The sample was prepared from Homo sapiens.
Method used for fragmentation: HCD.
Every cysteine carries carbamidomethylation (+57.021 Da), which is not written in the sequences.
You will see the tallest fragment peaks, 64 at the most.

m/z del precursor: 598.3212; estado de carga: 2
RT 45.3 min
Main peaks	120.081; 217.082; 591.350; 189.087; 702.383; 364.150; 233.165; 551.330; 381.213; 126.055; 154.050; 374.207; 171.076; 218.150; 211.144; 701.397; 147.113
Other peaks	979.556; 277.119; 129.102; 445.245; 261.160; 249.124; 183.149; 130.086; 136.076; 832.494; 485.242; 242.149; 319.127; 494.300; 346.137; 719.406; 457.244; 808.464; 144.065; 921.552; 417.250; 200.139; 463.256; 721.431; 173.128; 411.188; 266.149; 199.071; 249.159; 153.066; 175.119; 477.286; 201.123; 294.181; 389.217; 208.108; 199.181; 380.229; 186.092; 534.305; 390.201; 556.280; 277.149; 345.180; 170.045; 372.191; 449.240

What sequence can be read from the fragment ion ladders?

The neutral mass is 1194.628 Da for the 2+ precursor at m/z 598.3212.

y ions: C-terminus first, starting mass water plus a proton (19.018):
y1 147.113: +128.095 = K
y2 218.150: +71.037 = A
y3 381.213: +163.063 = Y
y4 494.300: +113.087 = L/I
y5 591.350: +97.050 = P
y6 719.406: +128.056 = Q
y7 832.494: +113.088 = L/I
y8 979.556: +147.062 = F
Beyond the last y ion, up to the whole peptide (MH+): 216.08 = a gap, perhaps D + T, or E + S

The b ladder begins at 1.007 (a proton) and is read from the N-terminus:
b2 217.082: +216.075 = a gap, perhaps D + T, or E + S
b3 364.150: +147.068 = F

Together the steps give (216.075 Da)FLQPLYAK, with each open stretch written as its mass. Mass does not tell L from I, so L stands for either.

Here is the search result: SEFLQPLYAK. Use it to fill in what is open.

216.075 Da is SE, whose residues add up to 216.075.
The peptide's calculated mass is 1194.628 Da.

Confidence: 99%
Fragment matches:
* 120.08 = imm. F
* 217.08 = b2
* 591.35 = y5
* 189.09 = a2
* 702.38 = y6-NH3
* 364.15 = b3
* 233.17 = int FL-CO
* 381.21 = y3
* 374.21 = int PLY
* 218.15 = y2
* 211.14 = int PL
* 147.11 = y1
* 979.56 = y8
* 277.12 = int EF
* 129.10 = y1-H2O
* 445.25 = int PLYA
* 261.16 = int FL
* 249.12 = int EF-CO
* 183.15 = int PL-CO
* 130.09 = y1-NH3
* 136.08 = imm. Y
* 832.49 = y7
* 242.15 = int LQ
* 494.30 = y4
* 346.14 = b3-H2O
* 719.41 = y6
* 200.14 = y2-H2O
* 199.07 = b2-H2O
* 201.12 = y2-NH3
* 389.22 = int FLQ
* 390.20 = int EFL
* 372.19 = int EFL-H2O